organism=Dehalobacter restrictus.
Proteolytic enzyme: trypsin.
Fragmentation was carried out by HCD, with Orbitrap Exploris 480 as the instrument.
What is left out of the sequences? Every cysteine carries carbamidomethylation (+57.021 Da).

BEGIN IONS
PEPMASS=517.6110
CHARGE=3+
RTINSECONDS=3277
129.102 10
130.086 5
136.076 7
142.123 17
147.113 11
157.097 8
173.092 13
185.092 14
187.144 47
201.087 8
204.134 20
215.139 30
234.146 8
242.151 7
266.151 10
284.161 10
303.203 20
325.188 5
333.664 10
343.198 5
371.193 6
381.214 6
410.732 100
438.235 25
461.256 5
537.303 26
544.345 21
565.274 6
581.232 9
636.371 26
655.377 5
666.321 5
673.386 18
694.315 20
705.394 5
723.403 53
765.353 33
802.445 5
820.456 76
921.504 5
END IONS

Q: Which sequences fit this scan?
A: AEADHGIAIEGAIVGK (99%)

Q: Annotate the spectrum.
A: {"129.102": "y1-H2O", "130.086": "y1-NH3", "147.113": "y1", "173.092": "a2", "201.087": "b2", "204.134": "y2", "242.151": "int. GIA", "303.203": "y3", "371.193": "int. AIEG", "544.345": "y6", "581.232": "b6", "655.377": "y7-H2O", "666.321": "a7", "673.386": "y7", "694.315": "b7", "765.353": "b8"}
Probable co-eluting peptide: ITPSVVGFSK (2+, m/z 517.80): b2 215.139, y2 234.146, y3 381.214, y4 438.235, y5 537.303, y6 636.371, y7 723.403, y8 820.456, y9 921.504